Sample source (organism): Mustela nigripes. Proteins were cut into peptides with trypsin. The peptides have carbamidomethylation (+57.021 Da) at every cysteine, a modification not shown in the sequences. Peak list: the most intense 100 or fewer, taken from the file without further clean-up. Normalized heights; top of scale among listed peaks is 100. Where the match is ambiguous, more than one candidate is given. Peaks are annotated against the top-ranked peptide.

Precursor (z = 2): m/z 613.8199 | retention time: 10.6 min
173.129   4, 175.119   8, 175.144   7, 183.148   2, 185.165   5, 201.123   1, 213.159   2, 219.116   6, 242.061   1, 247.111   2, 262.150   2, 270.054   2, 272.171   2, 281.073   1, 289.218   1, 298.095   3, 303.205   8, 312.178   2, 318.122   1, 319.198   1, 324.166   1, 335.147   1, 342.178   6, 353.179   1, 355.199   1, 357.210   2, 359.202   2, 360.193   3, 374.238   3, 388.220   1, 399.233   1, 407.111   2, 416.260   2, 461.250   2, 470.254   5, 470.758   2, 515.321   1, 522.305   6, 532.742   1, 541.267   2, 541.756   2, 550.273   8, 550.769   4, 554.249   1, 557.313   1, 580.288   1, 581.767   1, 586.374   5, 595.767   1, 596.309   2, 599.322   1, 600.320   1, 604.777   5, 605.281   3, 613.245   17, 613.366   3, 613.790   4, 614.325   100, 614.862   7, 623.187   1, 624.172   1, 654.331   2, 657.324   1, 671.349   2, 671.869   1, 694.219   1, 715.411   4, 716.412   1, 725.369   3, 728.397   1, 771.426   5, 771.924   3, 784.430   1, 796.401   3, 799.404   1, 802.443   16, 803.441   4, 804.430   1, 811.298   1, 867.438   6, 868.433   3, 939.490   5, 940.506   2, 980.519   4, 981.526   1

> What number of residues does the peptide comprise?
Peptide length = 12 residues.

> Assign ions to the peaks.
y1 175.12 | y2 312.18 | y6 654.33 | y7 725.37 | y8 796.40 | y9 867.44 | y10 980.52 | b2 247.11 | b3 360.19 | y5-NH3 580.29 | b3-H2O 342.18 | a2 219.12 | y10 13C 981.53

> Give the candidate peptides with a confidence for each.
M[Oxidation]VLAAAGGVEHR
Conf.: 0.99

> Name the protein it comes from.
Cytochrome b-c1 complex subunit 1, mitochondrial (UQCRC1, M3YSX0, Mustela putorius), residues 229 to 240; the same sequence is also encoded elsewhere (other genes: 1).

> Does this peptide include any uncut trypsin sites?
Missed cleavages: none.

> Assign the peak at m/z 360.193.
You are looking at b3 at m/z 360.193, which corresponds to the first 3 residues (MVL), charge 1+.